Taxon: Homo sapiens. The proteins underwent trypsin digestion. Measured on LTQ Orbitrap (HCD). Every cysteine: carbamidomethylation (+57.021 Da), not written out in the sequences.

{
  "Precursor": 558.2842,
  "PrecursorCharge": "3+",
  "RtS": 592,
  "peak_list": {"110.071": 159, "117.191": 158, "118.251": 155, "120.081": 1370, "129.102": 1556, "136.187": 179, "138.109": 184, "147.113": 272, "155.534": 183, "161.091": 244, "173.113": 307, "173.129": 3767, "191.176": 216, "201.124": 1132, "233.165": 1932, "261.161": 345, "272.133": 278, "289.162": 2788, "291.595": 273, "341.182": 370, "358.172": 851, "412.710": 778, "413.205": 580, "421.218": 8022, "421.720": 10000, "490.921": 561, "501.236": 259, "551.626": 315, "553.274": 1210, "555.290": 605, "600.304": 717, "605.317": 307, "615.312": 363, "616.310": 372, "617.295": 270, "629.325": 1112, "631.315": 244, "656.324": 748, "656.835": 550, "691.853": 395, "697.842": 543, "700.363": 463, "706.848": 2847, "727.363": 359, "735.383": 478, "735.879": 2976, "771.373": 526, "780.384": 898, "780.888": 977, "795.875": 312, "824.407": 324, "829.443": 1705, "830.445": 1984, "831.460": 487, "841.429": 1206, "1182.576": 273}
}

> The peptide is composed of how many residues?
Residues: 15.

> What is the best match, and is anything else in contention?
LFTSDSSTTKENSKK (99%)

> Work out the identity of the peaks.
- y13(2+), 706.848
- a2, 233.165
- y1-H2O, 129.102
- immonium F, 120.081
- y14(2+) M+1, 780.888
- y14(2+), 780.384
- y12(2+), 656.324
- y10(2+), 555.290
- y13-H2O(2+), 697.842
- y14-H2O(2+), 771.373
- b2, 261.161
- y3-NH3(2+), 173.113
- y1, 147.113
- y2(2+), 138.109

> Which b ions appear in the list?
b2.

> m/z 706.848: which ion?
The ion y13(2+) accounts for m/z 706.848: the last 13 residues (TSDSSTTKENSKK), charge 2+.

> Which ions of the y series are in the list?
y1, y2, y10, y12, y13 and y14.

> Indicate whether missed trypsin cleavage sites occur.
The number of missed sites is 2: after K10 and K14.